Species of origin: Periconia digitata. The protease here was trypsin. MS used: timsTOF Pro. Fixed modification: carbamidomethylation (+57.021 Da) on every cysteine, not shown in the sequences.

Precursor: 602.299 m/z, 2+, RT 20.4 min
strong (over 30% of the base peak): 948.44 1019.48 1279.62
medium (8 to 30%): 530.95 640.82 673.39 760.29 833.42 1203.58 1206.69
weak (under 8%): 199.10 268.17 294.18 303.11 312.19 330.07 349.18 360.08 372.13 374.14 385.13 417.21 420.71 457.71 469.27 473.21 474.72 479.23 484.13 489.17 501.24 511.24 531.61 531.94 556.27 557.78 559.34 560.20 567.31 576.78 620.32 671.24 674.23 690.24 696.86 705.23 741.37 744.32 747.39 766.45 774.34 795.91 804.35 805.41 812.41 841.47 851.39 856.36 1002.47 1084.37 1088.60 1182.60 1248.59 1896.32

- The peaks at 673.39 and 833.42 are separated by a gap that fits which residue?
  A gap of 160.03 fits cysteine (C) with carbamidomethylation, residue mass 160.03.

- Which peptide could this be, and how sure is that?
  ALADCNVAELK (very strong, 99%)

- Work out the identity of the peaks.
  y5 = 559.34, y6 +N = 673.39, y7 +C = 833.42, y7^2 = 417.21, y8 +D = 948.44, y8^2 = 474.72, y9 +A = 1019.48, b7 = 744.32, y9-17 = 1002.47, y9-18^2 = 501.24, y10-18^2 = 557.78, internal-DCNV = 489.17

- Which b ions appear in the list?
  b7.

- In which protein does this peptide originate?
  glutamate--tRNA ligase (PDIGIT_LOCUS3067, A0A9W4XIS9), residues 651 to 661.